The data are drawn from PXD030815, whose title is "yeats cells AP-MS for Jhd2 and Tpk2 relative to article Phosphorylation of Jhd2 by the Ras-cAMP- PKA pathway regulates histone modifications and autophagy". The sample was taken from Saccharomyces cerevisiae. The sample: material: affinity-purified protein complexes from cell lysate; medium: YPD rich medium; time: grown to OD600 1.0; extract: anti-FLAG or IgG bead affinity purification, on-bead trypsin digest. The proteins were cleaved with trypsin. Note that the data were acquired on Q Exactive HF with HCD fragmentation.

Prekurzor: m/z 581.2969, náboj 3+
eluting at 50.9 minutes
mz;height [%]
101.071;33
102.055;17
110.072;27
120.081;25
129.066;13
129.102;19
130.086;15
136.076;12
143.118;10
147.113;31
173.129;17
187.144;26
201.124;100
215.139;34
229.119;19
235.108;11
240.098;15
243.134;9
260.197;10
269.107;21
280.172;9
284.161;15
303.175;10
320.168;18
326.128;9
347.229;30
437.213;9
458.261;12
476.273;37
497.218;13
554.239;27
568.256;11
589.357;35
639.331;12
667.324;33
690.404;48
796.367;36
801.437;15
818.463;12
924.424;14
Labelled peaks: 101.071 Imm-Q, 102.055 Imm-E, 110.072 Imm-H, 129.102 y1-18, 130.086 y1-17, 147.113 y1, 187.144 int. TI-28, 201.124 a2, 215.139 int. TI, 229.119 b2, 243.134 int. LE, 260.197 y2, 269.107 int. MH, 326.128 int. MHG, 347.229 y3, 437.213 int. HGLE, 458.261 y4-18, 476.273 y4, 497.218 b4, 554.239 b5, 589.357 y5, 639.331 a6, 667.324 b6, 690.404 y6, 796.367 b7, 801.437 y7-17, 818.463 y7, 924.424 b8
Interpretation: DIMHGLEQQTIESIK, 99%
Modified residues: none
Monoisotopic mass: 1740.8716 Da
Mass error: -1.6 ppm
Intensity explained: 81%
Specificity: one end was not made by the enzyme
Stretches of unproven order: D1-I2, M3-H4